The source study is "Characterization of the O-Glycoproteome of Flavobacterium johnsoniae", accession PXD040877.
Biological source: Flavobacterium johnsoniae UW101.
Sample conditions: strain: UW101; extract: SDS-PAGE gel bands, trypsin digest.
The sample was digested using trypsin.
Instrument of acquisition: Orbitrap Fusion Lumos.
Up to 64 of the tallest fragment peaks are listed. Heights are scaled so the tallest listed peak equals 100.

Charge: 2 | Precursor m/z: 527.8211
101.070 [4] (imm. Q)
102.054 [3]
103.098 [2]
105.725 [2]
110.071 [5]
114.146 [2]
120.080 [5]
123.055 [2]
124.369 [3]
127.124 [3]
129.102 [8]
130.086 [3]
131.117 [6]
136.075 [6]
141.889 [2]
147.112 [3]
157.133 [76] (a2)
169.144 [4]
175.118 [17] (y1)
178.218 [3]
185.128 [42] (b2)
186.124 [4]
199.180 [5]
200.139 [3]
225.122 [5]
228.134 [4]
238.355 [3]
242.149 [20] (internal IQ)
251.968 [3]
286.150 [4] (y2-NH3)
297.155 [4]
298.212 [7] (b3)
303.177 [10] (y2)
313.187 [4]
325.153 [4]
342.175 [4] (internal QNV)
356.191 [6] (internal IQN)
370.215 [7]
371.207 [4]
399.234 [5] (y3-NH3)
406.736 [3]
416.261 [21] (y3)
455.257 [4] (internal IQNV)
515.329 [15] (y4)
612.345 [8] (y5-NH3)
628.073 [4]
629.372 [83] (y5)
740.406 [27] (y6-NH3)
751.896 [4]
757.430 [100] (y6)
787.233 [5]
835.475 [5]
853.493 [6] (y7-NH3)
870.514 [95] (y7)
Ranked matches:
1. AIIQNVLQR	firm
Chemical formula: C46H83N15O13
Calculated mass: 1053.6295 Da
Error: -1.7 ppm
Matched intensity: 81%
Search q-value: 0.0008
Protein match: Candidate murein polymerase Glycosyltransferase family 51 (Fjoh_0829, A5FLR4)
Taxon: Flavobacterium johnsoniae
Observed mass: 1053.628 Da
Order taken from the database: A1-I2